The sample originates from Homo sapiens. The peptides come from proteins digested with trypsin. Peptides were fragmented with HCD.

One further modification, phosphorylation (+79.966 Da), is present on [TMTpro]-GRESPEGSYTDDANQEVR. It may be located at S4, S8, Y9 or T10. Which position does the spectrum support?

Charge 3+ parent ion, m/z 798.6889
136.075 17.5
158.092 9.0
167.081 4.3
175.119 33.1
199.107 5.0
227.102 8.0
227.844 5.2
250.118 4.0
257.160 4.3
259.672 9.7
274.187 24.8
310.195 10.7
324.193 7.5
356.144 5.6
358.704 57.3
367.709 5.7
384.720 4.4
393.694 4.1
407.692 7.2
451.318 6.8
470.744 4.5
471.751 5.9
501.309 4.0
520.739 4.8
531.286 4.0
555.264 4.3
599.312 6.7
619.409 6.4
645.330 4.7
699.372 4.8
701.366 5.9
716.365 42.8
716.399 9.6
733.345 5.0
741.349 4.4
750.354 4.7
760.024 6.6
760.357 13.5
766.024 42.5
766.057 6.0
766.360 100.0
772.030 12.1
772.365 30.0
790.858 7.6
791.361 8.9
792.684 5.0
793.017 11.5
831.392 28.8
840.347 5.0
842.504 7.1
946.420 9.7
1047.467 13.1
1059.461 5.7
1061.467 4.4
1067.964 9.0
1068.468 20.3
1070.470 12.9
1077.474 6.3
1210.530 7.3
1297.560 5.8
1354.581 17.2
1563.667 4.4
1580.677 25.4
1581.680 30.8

S4 is the site: [TMTpro]-GRES[Phospho]PEGSYTDDANQEVR. Putting the modification on S4 matches y11 at 1297.560, y12 at 1354.581 and y14 at 1580.677; putting it on S8 does not. Judged by y10 at 1210.530, y12 at 1354.581 and y14 at 1580.677, the fit is to S4 and not to Y9. It is S4, and not T10, that fits y9 at 1047.467, y12 at 1354.581 and y14 at 1580.677.

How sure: 99%
Marked peaks:
mz,ion
175.119,y1
274.187,y2
531.286,y4
645.330,y5
716.365,y6
831.392,y7
946.420,y8
1047.467,y9
1210.530,y10
1297.560,y11
1354.581,y12
1580.677,y14
259.672,b2++
324.193,b3++
407.692,b4++
520.739,b6++
1563.667,b11
158.092,y1-NH3
257.160,y2-NH3
501.309,b2-NH3
716.399,b4-H3PO4
358.704,b4-H3PO4++
471.751,b6-H3PO4++
733.345,b11-H3PO4++
766.024,prec-H3PO4+++
792.684,prec-H2O+++
793.017,prec-NH3+++
199.107,int PE-CO
227.102,int PE
136.075,immonium Y
766.360,prec-H3PO4+++ 13C
1581.680,y14 13C